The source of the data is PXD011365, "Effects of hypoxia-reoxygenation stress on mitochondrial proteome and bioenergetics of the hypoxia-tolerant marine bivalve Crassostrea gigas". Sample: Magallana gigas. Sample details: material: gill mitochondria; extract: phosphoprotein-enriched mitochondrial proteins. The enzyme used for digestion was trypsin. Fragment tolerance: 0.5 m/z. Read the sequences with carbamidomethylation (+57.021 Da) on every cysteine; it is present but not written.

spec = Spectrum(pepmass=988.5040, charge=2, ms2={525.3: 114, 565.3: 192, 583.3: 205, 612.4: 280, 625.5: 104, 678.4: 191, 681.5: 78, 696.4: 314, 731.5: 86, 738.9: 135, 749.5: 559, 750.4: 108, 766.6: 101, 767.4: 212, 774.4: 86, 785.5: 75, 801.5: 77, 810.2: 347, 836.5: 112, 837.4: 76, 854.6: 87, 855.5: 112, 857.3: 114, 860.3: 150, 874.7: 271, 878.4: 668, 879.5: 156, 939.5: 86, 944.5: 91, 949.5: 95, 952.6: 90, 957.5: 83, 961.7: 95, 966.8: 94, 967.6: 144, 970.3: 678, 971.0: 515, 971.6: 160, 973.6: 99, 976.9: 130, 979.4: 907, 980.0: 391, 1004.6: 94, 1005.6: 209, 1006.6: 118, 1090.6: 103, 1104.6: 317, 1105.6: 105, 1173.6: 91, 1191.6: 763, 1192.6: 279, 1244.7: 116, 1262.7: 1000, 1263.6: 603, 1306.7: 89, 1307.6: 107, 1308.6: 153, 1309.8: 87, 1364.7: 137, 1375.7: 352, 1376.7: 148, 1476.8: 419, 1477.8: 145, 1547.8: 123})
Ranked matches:
#1 EVEAATIASLLEHSGFSSK (99%)
Modified residues: none | Chemical formula: C86H138N22O31 | Share of listed intensity explained: 64% | Neutral mass: 1974.993 Da | Order not fixed by the main ion series: E1-V2, G15-K19
Fragment ions: y5 525.3 | y6 612.4 | y7 749.5 | y8 878.4 | y10 1104.6 | y11 1191.6 | y12 1262.7 | y13 1375.7 | y14 1476.8 | y14^2 738.9 | y15 1547.8 | y15^2 774.4 | y16^2 810.2 | y17^2 874.7 | b8 785.5 | b13 1364.7 | y11-18 1173.6 | b6-18 583.3 | b7-18 696.4 | b8-18 767.4 | b10-18 967.6 | precursor-18^2 979.4 | y7+i 750.4 | y8+i 879.5 | y10+i 1105.6 | y11+i 1192.6 | y12+i 1263.6 | y13+i 1376.7 | y14+i 1477.8